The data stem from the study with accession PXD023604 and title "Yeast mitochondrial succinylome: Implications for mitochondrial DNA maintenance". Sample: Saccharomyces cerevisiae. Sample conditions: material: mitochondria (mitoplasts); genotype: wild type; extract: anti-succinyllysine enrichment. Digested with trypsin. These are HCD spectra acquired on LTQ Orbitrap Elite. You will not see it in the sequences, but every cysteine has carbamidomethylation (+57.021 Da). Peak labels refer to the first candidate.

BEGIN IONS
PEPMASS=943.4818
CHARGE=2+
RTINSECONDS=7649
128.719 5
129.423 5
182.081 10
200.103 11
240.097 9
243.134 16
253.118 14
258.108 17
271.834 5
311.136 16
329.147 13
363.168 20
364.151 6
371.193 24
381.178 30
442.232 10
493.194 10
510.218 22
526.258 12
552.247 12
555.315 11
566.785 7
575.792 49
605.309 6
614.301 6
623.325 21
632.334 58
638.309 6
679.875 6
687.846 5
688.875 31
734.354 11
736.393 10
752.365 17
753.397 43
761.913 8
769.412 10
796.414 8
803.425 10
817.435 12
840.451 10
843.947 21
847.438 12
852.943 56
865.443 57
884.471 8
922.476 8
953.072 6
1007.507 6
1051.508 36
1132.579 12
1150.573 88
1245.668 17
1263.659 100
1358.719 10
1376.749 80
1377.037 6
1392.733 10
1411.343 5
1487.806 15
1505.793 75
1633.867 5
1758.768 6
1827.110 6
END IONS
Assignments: 182.081 = y1 | 200.103 = int(QA) | 240.097 = int(EQ-H2O) | 243.134 = int(LE) | 253.118 = y2 | 258.108 = int(EQ) | 311.136 = int(EQA-H2O) | 329.147 = int(EQA) | 363.168 = y3-H2O | 364.151 = y3-NH3 | 371.193 = int(LEQ) | 381.178 = y3 | 442.232 = int(LEQA) | 493.194 = y4-NH3 | 510.218 = y4 | 526.258 = b9^2+ | 552.247 = b4 | 566.785 = b10-H2O^2+ | 575.792 = b10^2+ | 623.325 = b11-H2O^2+ | 632.334 = b11^2+ | 679.875 = b12-H2O^2+ | 688.875 = b12^2+ | 734.354 = b6-H2O | 736.393 = y6 | 752.365 = b6 | 753.397 = b13^2+ | 817.435 = b14^2+ | 843.947 = b15-H2O^2+ | 847.438 = b7-H2O | 852.943 = b15^2+ | 865.443 = b7 | 922.476 = b8 | 1051.508 = b9 | 1132.579 = b10-H2O | 1150.573 = b10 | 1245.668 = b11-H2O | 1263.659 = b11 | 1358.719 = b12-H2O | 1376.749 = b12 | 1505.793 = b13 | 1633.867 = b14
Peptide call: EHGK(succ)TVIGEVLLEQAY
P(correct): 90%
Other contenders: n/a
Molecular formula: C84H132N20O29 | Calculated mass: 1884.9469 Da | Bond coverage: 11 of 15 | From protein: Citrate synthase, mitochondrial (CIT1, P00890) | Protein's organism: Saccharomyces cerevisiae | Specificity: one end was not made by the enzyme